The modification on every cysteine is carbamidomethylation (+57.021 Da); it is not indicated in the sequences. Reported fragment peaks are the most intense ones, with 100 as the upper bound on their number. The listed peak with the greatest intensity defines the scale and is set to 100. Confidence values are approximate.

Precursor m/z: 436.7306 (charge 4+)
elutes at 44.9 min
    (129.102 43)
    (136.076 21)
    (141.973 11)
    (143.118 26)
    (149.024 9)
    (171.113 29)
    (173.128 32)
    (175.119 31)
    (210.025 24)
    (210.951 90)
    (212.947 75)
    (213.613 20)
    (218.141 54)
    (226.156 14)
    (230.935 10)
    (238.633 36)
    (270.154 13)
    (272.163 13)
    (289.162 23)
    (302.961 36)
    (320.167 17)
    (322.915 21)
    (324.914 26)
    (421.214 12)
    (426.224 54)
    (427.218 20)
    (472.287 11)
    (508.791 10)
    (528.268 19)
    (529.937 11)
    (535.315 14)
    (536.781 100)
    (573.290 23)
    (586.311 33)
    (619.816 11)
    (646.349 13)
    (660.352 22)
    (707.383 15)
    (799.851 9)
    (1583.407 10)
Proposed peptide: RPLRAFESDVFHNR (90%)
Chemical formula: C77H118N26O21
Theoretical neutral mass: 1742.8965 Da
Cleavages seen: 6 of 13
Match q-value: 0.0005
Order not fixed by the main ion series: P2-D9
Labelled peaks:
* 536.781 = b9²⁺
* 426.224 = y3
* 586.311 = b10²⁺
* 175.119 = y1
* 289.162 = y2
* 573.290 = y4
* 213.613 = y3²⁺
* 528.268 = b9-NH3²⁺
* 529.937 = y13³⁺

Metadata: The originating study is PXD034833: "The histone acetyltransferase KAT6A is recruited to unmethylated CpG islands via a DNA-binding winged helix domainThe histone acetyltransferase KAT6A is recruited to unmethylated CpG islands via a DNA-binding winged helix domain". In terms of species, the sample is from Homo sapiens. Experimental condition: strain: HEK293; material: cells; extract: FLAG immunoprecipitation. Digestion was done with trypsin. Fragment spectra were generated by HCD and measured on Q Exactive HF.